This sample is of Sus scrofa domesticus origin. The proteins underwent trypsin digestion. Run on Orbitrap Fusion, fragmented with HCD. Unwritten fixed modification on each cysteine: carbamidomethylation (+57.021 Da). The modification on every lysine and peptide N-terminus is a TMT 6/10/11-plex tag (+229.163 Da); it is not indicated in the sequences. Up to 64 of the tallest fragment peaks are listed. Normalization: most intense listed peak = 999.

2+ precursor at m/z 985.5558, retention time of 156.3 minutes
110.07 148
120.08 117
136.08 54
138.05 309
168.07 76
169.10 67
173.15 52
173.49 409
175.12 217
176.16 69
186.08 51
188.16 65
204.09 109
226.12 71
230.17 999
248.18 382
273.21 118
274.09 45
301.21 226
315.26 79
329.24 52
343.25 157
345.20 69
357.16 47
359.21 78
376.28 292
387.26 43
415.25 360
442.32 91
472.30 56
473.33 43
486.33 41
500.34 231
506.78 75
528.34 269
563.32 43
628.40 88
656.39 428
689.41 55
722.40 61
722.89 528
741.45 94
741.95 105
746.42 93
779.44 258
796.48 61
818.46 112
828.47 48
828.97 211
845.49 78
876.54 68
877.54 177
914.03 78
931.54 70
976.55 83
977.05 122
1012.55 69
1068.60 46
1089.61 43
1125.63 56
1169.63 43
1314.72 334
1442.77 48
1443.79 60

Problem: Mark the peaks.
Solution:
mz,ion
175.12,y1
230.17,tag ion
273.21,a1
301.21,b1
357.16,internal PQM
387.26,a2
415.25,b2
500.34,a3
528.34,b3
628.40,a4
656.39,b4
746.42,y8
828.47,y9-17
845.49,y9
976.55,precursor-18^2
977.05,precursor-17^2
1012.55,b7
1089.61,y11
1125.63,b8
1314.72,y13
1442.77,y14
1443.79,y14 iso1

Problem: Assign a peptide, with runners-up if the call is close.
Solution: ANIQPQMLVAGATSIAR
Confidence: 99%

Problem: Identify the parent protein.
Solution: Vinculin (VCL, P26234), residues 743 to 759 (not unique: other genes encoding it, 4).

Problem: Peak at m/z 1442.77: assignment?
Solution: The ion y14 accounts for m/z 1442.77: the last 14 residues (QPQMLVAGATSIAR), charge 1+.